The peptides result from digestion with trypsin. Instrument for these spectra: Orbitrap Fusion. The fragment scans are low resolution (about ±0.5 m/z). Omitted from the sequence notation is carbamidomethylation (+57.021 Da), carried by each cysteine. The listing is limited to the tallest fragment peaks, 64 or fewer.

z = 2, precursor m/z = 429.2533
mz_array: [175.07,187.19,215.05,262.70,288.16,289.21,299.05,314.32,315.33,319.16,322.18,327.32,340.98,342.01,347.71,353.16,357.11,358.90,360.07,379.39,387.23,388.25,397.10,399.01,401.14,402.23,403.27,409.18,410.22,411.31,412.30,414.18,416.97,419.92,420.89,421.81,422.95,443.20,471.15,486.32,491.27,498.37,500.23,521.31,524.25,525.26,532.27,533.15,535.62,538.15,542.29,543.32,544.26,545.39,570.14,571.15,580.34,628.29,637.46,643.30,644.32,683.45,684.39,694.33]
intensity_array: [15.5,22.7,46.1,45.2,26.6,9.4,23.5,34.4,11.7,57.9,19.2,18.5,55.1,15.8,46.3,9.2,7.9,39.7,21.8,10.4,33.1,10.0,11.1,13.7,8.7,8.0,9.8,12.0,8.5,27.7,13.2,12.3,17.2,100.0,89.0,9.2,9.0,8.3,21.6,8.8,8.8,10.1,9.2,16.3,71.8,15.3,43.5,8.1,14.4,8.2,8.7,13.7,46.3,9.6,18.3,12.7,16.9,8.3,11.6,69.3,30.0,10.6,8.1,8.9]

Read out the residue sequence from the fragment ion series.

In neutral form, the 2+ precursor at m/z 429.2533 has a mass of 856.492 Da.

y series, C-terminal end first, starting from the mass of water plus a proton (19.018):
y1 175.07: +156.05 = R
y2 288.16: +113.09 = L/I
y3 387.23: +99.07 = V
y4 524.25: +137.02 = H
y5 637.46: +113.21 = L/I
y6 694.33: +56.87 = G
Subtracting the last y ion from MH+: 163.17 = Y

The b ions, taken from the N-terminus, build up from a proton (1.007):
b(n) 471.15: +470.14 = unidentified residues
b(n) 570.14: +98.99 = V
Going from the last b ion to the whole peptide (MH+ minus water): 269.35 = possibly L/I + R (order not shown)

Result: YGIHVIR, 856.492 Da (calculated). The ladders do not distinguish L from I.

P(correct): 0.99
Peak assignments: 175.07 = y1 | 288.16 = y2 | 387.23 = y3 | 524.25 = y4 | 262.70 = y4(2+) | 637.46 = y5 | 319.16 = y5(2+) | 694.33 = y6 | 347.71 = y6(2+) | 471.15 = b4 | 570.14 = b5 | 419.92 = p-H2O(2+) | 388.25 = y3 isotope | 525.26 = y4 isotope